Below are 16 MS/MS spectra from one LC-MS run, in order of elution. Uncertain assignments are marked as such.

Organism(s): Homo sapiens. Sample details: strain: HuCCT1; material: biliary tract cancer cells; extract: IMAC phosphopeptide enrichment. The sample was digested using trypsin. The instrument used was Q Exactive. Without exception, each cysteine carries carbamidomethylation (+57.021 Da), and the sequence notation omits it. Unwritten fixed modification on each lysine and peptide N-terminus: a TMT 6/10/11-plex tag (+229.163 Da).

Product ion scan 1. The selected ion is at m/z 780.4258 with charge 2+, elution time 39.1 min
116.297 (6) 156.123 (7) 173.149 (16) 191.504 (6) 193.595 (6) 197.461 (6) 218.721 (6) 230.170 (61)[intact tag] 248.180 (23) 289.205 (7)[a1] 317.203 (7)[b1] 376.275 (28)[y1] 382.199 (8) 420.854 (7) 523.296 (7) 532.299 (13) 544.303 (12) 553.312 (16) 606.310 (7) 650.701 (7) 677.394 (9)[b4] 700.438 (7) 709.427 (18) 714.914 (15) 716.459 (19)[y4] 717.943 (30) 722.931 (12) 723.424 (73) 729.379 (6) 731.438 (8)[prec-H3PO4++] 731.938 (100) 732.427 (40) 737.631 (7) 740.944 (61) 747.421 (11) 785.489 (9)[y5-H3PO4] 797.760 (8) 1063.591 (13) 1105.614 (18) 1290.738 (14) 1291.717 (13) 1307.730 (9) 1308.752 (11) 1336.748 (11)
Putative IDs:
* SFGRS[+79.9663]PSRK (fairly high)
Mass error: -1.0 ppm
Bonds covered: 4 of 8
Order not shown by the fragments: F2-R4, P6-R8

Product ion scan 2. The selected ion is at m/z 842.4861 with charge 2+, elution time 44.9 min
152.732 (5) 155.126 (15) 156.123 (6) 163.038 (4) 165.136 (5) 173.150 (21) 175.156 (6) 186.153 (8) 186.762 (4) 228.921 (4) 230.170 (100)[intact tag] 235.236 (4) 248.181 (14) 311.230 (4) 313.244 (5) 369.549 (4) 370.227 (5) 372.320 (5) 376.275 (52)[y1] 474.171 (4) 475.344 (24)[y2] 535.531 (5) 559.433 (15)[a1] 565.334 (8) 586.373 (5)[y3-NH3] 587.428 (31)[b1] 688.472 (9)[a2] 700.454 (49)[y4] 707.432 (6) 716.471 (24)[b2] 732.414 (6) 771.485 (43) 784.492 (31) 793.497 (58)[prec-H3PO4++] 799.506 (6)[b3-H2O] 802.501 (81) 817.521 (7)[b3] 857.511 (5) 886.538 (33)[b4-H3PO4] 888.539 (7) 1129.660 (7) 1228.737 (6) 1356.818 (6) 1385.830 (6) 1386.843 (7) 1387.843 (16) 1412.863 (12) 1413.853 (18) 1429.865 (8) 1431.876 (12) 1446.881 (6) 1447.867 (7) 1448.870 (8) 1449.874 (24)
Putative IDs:
* KETS[+79.9663]PQVK (fairly high)
Mass error: -0.0 ppm
Bonds covered: 6 of 7
Order not shown by the fragments: P5-Q6

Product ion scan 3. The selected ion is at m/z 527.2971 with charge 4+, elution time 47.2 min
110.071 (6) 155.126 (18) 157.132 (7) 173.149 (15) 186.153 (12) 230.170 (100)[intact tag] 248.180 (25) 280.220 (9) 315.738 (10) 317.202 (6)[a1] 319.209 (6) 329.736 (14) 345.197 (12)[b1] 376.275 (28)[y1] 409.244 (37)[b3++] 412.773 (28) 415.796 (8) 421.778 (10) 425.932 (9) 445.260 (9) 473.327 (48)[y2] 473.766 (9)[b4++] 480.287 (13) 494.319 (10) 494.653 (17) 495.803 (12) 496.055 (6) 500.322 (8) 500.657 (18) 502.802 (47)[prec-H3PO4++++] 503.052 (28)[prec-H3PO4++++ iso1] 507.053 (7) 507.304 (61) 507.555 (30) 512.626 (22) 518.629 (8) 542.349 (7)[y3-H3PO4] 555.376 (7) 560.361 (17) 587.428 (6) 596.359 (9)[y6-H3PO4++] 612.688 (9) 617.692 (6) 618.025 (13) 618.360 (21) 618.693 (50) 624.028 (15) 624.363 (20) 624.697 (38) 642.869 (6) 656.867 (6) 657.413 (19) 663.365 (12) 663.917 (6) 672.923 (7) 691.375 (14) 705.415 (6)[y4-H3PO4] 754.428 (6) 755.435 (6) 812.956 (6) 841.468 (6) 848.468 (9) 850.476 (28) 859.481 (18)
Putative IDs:
* DKDEKYS[+79.9663]PK (fairly high)
Mass error: +0.6 ppm
Bonds covered: 5 of 8
Order not shown by the fragments: K2-D3, K5-S7

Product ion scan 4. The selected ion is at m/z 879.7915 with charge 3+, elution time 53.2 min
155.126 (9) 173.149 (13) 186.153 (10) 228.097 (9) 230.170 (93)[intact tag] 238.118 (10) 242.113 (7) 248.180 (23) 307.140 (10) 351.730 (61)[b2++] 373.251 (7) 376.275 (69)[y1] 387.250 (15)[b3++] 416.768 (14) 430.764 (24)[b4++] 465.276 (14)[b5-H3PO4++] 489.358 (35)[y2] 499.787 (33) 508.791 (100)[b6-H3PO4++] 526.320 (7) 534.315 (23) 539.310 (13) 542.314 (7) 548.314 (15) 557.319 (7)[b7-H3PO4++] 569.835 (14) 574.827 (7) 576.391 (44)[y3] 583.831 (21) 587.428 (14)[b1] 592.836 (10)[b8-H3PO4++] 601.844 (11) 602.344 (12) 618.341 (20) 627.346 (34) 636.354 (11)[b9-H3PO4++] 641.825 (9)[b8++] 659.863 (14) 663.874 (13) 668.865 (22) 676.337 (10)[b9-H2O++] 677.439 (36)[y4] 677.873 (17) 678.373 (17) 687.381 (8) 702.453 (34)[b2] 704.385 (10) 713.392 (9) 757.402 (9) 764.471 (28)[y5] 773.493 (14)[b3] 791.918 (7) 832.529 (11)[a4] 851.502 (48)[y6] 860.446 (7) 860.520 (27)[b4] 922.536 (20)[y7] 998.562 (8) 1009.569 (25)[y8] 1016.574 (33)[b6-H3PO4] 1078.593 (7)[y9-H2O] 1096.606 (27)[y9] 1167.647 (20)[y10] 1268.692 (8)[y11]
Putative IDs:
* KDASS[+79.9663]SPASTASSASSTSLK (medium)
* KDASSS[+79.9663]PASTASSASSTSLK (very low)
The peaks do not settle the modification site.

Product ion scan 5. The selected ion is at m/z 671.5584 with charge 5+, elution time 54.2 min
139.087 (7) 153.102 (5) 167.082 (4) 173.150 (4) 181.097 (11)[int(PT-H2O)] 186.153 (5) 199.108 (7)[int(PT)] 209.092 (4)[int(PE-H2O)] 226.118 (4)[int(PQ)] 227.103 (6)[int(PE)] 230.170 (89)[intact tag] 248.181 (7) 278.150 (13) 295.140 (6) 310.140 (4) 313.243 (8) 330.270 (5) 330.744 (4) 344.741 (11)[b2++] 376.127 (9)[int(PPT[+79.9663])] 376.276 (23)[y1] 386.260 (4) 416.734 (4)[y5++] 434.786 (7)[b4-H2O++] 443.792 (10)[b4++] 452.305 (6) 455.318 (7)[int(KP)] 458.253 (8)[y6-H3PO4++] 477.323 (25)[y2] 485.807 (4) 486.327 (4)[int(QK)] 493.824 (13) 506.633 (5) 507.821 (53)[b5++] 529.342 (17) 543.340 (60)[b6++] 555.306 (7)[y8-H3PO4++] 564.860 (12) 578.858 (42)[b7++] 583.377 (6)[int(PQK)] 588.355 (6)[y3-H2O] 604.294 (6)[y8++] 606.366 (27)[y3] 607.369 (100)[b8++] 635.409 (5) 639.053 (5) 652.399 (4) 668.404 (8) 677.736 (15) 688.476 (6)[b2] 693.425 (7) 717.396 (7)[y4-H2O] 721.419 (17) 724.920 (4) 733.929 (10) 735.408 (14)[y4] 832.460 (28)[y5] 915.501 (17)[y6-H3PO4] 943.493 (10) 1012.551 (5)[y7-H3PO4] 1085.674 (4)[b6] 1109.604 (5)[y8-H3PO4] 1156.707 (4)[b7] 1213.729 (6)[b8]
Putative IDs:
* TKPTQAAGPSS[+79.9663]PQKPPT[+79.9663]PEETK (medium)
* TKPTQAAGPS[+79.9663]SPQKPPT[+79.9663]PEETK (very low)
The peaks do not settle the modification site.

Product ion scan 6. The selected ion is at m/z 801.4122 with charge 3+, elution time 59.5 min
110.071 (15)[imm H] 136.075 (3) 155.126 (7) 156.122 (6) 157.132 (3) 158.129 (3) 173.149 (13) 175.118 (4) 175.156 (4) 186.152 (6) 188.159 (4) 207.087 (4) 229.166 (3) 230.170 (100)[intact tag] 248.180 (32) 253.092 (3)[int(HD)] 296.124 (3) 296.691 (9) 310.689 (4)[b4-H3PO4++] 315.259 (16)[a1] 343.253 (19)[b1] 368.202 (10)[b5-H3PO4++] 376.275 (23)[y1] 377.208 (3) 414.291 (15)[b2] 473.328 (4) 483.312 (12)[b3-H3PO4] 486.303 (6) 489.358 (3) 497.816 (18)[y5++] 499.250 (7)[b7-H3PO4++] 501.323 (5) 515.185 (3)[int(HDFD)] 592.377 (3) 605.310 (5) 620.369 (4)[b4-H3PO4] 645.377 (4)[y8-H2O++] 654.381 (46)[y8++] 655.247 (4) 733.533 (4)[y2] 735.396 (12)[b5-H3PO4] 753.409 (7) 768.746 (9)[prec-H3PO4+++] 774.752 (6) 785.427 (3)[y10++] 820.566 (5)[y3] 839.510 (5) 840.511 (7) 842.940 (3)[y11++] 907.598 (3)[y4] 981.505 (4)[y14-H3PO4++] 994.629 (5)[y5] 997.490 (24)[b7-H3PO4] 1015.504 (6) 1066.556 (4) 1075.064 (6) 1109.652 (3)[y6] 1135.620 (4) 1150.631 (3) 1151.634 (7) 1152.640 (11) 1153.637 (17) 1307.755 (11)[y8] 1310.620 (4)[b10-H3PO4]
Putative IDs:
* IAS[+79.9663]HDFDPTDSSSKK (high)
Mass error: +0.5 ppm
Bonds covered: 11 of 14
Order not shown by the fragments: S3-H4, F6-D7, P8-T9

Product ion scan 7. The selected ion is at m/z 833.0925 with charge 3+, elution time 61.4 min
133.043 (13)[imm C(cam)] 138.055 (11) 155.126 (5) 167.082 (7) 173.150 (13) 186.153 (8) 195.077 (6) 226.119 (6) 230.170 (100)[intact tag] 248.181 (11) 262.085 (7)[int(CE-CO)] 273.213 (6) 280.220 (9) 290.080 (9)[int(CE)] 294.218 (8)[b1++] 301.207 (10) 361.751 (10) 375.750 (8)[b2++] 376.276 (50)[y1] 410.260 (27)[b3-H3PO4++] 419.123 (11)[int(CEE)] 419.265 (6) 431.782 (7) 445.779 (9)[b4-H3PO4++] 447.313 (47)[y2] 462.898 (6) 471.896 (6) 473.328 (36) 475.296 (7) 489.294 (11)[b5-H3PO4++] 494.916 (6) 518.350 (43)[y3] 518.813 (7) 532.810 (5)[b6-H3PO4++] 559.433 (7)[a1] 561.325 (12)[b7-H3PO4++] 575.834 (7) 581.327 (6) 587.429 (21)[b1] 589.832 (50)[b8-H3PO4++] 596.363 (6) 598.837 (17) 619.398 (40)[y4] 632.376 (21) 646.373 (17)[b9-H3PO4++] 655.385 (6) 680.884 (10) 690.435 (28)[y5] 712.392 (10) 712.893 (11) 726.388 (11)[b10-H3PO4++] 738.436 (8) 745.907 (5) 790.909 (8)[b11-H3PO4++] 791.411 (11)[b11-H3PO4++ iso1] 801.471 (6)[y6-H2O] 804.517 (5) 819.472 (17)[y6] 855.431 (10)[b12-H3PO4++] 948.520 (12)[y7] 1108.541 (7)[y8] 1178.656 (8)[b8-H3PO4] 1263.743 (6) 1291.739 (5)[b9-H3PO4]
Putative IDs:
* KYS[+79.9663]ASSGGLCEEATAAK (fairly high)
Mass error: +0.7 ppm
Bonds covered: 10 of 16
Order not shown by the fragments: S3-L9

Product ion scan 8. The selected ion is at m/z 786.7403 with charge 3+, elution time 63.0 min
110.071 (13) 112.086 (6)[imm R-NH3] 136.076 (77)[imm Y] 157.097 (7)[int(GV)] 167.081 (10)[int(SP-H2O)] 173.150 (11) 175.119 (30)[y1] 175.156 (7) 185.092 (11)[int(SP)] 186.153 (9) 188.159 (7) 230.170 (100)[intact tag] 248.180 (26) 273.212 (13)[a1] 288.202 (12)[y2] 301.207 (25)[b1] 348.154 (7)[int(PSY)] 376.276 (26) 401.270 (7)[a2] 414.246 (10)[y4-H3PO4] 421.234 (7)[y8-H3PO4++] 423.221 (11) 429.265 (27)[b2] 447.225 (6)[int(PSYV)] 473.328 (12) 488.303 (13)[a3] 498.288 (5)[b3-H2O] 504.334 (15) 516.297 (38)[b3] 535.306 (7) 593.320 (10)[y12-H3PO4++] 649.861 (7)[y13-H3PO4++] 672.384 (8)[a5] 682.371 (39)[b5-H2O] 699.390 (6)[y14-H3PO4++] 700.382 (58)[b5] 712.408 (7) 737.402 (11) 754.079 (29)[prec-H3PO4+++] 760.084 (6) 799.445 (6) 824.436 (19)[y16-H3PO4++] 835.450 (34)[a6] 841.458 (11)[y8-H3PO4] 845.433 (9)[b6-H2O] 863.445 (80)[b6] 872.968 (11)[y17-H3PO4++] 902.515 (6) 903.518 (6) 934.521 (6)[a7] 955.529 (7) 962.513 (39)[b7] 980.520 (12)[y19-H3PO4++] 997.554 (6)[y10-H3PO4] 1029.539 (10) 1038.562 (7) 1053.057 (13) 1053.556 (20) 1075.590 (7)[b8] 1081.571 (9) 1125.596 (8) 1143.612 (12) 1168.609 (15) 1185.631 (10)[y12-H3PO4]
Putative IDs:
* AQSPSYVISTGVSPSRGS[+79.9663]LR (low)
* AQSPSYVISTGVS[+79.9663]PSRGSLR (very low)
* AQSPSYVISTGVSPS[+79.9663]RGSLR (very low)
The peaks do not settle the modification site.

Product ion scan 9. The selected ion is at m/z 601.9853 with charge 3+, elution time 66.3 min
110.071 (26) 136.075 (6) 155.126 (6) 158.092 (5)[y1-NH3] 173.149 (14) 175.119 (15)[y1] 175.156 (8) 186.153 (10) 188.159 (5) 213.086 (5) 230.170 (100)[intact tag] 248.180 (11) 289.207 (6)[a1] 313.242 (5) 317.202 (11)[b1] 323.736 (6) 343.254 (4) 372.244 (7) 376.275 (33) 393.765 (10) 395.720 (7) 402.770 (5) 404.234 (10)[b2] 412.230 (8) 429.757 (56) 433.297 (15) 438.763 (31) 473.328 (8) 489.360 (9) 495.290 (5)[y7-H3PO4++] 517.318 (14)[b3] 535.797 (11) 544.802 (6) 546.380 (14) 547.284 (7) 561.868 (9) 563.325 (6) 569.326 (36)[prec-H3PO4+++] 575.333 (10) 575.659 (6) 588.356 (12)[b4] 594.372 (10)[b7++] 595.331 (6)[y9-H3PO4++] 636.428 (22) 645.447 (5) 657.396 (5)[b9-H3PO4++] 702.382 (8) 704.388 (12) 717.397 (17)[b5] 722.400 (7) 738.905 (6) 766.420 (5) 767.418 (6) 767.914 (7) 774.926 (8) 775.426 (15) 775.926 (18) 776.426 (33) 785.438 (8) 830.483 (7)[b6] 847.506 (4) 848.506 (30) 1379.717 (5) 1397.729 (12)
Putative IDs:
* SSLAELKGS[+79.9663]MSR (fairly high)
* SSLAELKGSMS[+79.9663]R (very low)
The peaks do not settle the modification site.
Mass error: -1.5 ppm
Bonds covered: 8 of 11
Order not shown by the fragments: G8-S11

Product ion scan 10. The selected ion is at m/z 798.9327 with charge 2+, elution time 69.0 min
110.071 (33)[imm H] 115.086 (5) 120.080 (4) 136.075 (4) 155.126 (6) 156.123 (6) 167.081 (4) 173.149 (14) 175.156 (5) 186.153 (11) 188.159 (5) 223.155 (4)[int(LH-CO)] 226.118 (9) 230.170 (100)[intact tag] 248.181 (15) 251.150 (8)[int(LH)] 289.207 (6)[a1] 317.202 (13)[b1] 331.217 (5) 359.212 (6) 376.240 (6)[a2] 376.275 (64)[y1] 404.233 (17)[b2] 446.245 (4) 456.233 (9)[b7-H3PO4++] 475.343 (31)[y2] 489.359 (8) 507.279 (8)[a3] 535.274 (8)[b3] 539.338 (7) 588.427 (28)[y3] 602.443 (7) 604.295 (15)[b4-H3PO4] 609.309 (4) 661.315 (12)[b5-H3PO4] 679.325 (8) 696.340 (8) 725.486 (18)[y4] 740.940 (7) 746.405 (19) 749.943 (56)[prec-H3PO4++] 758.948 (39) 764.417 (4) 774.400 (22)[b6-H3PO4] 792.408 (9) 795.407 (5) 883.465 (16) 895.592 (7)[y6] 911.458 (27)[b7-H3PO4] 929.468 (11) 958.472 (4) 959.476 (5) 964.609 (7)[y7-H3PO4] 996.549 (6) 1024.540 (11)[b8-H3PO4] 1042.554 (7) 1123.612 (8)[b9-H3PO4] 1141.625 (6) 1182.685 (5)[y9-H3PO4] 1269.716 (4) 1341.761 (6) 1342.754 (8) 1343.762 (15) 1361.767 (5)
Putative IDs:
* SSMS[+79.9663]GLHLVK (high)
Mass error: -0.2 ppm
Bonds covered: 8 of 9
Order not shown by the fragments: G5-L6

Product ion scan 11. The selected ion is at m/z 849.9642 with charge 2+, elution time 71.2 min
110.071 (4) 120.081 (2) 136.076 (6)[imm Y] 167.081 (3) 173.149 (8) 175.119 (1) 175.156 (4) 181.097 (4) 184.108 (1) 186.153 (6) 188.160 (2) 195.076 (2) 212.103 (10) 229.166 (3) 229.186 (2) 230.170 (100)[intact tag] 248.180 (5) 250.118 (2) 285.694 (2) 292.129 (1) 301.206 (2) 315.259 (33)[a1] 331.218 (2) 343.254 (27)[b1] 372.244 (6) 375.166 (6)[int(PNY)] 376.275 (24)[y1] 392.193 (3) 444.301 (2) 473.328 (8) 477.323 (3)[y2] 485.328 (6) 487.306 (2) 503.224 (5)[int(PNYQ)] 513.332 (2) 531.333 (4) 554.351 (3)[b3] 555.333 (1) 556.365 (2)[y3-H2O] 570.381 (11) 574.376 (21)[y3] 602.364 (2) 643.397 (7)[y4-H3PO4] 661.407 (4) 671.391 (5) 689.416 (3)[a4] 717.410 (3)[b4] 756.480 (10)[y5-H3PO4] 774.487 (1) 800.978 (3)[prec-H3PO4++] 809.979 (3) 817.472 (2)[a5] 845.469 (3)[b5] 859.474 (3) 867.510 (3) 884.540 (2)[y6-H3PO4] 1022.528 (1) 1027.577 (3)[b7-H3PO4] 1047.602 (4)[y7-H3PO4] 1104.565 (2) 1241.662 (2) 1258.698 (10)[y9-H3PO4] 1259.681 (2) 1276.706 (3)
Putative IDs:
* IPNYQLS[+79.9663]PTK (high)
Mass error: -1.2 ppm
Bonds covered: 7 of 9
Order not shown by the fragments: P2-N3, L6-S7

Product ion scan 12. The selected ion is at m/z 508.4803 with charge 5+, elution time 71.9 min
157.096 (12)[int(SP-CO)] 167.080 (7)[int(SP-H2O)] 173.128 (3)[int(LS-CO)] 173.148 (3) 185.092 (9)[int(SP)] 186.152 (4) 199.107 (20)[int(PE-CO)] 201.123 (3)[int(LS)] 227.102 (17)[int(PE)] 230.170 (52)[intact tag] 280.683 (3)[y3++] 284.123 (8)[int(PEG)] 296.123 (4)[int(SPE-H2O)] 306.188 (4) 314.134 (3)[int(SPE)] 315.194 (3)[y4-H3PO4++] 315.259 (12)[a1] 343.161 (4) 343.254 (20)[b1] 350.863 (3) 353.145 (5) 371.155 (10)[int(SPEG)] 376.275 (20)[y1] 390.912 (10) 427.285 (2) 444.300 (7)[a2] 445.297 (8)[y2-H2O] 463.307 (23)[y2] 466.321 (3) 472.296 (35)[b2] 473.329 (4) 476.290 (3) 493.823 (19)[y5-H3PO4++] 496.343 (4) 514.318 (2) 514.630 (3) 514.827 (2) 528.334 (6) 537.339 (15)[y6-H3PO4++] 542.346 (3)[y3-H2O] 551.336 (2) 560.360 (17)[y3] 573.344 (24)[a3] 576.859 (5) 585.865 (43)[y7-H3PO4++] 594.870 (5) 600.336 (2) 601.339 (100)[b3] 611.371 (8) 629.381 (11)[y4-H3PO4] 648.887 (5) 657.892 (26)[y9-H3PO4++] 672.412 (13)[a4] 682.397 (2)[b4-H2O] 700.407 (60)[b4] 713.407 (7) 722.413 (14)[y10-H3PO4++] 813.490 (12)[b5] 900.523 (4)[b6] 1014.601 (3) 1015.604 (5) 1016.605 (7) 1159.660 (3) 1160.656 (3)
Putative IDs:
* IEEVLSPEGSPSKS[+79.9663]PSK (high)
Mass error: +2.1 ppm
Bonds covered: 9 of 16
Order not shown by the fragments: P7-S14

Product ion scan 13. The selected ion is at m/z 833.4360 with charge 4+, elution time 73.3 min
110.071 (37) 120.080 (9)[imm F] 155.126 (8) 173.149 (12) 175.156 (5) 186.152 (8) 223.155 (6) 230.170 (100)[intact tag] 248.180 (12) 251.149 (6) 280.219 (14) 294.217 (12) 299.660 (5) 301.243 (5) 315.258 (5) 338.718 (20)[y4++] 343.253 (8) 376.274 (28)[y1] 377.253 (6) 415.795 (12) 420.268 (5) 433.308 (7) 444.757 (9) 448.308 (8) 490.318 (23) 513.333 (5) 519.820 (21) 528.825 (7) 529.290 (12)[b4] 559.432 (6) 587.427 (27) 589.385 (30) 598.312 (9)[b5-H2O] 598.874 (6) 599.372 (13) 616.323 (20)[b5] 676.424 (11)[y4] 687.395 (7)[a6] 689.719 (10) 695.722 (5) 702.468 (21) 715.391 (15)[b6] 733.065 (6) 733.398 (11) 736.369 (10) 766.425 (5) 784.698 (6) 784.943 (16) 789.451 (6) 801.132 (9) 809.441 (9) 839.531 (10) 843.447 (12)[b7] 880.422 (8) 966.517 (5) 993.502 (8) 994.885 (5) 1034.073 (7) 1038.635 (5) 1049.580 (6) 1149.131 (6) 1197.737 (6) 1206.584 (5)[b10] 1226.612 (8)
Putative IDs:
* GGGQSVQFTDIETLKQES[+79.9663]PNGSRK (medium)
* GGGQSVQFTDIET[+79.9663]LKQESPNGSRK (very low)
The peaks do not settle the modification site.

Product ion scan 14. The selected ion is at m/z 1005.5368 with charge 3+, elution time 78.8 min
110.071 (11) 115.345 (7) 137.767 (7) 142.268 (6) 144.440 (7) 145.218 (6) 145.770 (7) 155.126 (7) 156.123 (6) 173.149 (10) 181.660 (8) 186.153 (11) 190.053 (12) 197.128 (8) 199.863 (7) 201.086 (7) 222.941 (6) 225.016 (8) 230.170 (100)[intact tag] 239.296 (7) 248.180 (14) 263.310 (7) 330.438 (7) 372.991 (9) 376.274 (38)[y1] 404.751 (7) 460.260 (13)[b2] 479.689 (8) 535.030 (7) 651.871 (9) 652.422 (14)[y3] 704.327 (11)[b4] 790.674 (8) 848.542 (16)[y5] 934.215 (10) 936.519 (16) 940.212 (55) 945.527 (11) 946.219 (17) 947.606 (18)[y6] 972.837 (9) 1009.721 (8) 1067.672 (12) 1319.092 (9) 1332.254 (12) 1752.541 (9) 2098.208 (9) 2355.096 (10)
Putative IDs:
* TEEDS[+79.9663]KS[+79.9663]IKSDVPVYLK (very low)
* TEEDS[+79.9663]KSIKS[+79.9663]DVPVYLK (very low)
* TEEDSKS[+79.9663]IKS[+79.9663]DVPVYLK (very low)
The peaks do not settle the modification site.

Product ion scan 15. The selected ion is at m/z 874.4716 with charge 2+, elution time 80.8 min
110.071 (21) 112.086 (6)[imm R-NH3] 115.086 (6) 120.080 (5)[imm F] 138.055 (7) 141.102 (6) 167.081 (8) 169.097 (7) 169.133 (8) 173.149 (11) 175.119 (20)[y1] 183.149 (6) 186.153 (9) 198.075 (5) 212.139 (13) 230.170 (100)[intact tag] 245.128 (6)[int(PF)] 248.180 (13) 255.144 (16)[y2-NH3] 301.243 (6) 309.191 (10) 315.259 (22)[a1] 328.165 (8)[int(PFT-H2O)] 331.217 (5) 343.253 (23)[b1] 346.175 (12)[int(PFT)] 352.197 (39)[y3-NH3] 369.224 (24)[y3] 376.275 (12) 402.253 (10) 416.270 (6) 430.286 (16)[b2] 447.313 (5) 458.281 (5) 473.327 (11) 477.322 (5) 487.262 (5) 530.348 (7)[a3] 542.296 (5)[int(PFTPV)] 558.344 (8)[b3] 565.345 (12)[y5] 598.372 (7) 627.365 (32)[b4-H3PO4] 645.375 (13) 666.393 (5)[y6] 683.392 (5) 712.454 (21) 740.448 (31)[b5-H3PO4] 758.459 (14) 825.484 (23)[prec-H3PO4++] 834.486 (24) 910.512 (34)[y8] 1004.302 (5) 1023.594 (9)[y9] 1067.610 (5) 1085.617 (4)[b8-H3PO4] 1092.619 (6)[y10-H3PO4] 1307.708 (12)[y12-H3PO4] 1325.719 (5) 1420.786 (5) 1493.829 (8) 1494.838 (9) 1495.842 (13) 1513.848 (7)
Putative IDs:
* LSQS[+79.9663]IPFTPVPPR (fairly high)
* LSQSIPFT[+79.9663]PVPPR (very low)
The peaks do not settle the modification site.
Mass error: +0.8 ppm
Bonds covered: 9 of 12
Order not shown by the fragments: P6-F7, P9-V10

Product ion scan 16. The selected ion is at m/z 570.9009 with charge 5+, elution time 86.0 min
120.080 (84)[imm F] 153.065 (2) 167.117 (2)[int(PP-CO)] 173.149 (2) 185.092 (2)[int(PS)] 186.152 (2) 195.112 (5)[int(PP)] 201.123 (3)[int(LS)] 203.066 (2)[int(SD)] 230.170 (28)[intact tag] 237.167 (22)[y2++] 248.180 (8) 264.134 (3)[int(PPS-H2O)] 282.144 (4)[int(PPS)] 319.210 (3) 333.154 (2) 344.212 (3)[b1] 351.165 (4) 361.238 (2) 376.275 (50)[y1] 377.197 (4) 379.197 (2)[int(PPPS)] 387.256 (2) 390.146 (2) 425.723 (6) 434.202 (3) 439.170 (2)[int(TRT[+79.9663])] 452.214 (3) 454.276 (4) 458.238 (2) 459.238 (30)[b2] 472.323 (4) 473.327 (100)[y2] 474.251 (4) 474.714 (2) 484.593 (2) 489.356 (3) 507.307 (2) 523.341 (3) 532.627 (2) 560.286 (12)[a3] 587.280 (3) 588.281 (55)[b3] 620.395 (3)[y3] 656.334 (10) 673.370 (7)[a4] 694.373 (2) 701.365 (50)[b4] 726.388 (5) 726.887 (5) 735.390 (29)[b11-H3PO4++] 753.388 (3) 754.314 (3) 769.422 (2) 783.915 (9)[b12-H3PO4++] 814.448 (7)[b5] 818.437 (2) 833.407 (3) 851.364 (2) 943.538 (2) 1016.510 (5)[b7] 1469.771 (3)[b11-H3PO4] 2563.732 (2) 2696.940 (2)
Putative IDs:
* NDELLSDLTRT[+79.9663]PPPPSSTFPK (medium)
* NDELLSDLT[+79.9663]RTPPPPSSTFPK (very low)
The peaks do not settle the modification site.